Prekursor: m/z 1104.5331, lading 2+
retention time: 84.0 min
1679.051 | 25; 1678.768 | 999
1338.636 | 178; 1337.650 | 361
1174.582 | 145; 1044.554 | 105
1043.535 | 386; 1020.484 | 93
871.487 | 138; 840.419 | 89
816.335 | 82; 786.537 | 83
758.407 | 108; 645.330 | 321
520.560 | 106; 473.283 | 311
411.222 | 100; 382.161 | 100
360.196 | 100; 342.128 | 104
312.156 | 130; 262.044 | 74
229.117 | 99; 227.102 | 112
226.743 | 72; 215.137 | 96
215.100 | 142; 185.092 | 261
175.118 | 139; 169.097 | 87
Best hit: VDITTPEDYMGDILGDINAR (confidence 0.99)
PTMs: none; Calculated mass: 2207.0416 Da; Precursor error: +4.5 ppm; Explained intensity: 71%; Bonds covered: 11 of 19; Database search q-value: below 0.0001; Protein's organism: Phaeodactylum tricornutum; Precursor neutral mass: 2207.052 Da; Residues whose order the peaks leave open: V1-D2, I3-T5, P6-D8, G11-D12, G15-D16, N18-A19
Annotation:
175.118 → y1
360.196 → y3
473.283 → y4
645.330 → y6
758.407 → y7
871.487 → y8
1043.535 → y10
1174.582 → y11
1337.650 → y12
1678.768 → y15
215.100 → b2
411.222 → b4-H2O
215.137 → internal IT
227.102 → internal PE
229.117 → internal DI
342.128 → internal PED

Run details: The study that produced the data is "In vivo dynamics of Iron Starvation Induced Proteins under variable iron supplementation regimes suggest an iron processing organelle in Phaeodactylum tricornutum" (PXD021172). Derived from Phaeodactylum tricornutum. Sample conditions: material: cells. The digesting enzyme was trypsin. Tandem mass spectra were obtained on Q Exactive Plus.